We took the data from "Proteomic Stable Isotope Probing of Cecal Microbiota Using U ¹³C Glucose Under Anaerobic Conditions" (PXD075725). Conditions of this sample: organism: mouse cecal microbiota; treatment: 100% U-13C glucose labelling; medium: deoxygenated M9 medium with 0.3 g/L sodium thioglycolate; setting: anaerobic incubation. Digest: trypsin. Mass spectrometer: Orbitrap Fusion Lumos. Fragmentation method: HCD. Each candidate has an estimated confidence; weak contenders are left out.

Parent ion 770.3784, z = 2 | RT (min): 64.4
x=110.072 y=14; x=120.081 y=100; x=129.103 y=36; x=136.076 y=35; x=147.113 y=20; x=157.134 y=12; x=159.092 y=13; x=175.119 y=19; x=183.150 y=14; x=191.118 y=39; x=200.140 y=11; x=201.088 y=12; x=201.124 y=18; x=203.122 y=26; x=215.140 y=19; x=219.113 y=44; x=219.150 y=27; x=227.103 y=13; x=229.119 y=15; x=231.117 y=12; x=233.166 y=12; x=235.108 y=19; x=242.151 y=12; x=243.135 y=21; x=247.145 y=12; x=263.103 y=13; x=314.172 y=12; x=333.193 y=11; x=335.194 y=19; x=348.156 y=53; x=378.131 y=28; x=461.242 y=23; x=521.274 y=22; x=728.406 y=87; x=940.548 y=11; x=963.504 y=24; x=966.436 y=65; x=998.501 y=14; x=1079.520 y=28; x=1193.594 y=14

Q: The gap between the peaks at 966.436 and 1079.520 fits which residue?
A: Difference 113.084, in line with leucine or isoleucine (L/I) (residue mass 113.084).

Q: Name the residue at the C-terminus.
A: Lysine, i.e. K.

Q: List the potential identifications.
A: FAELLGEC(+57.02)VWSTK [99%]

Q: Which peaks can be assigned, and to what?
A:
| m/z | ion |
|---|---|
| 120.081 | Imm-F |
| 966.436 | y8 |
| 348.156 | b3 |
| 219.113 | b2 |
| 191.118 | a2 |
| 129.103 | y1-H2O |
| 1079.520 | y9 |
| 461.242 | b4 |
| 521.274 | y4 |
| 243.135 | internal EL |
| 147.113 | y1 |
| 215.140 | internal EL-CO |
| 335.194 | y3 |
| 159.092 | Imm-W |
| 314.172 | internal AEL |
| 201.088 | internal AE |

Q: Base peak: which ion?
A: The peak at m/z 120.081 is assigned to Imm-F, which represents the immonium ion of phenylalanine.

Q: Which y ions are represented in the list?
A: y1, y3, y4, y8 and y9.

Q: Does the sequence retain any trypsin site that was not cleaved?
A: No, none.

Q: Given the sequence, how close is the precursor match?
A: Taking 770.3792 as the calculated m/z, the error equals -1.1 ppm.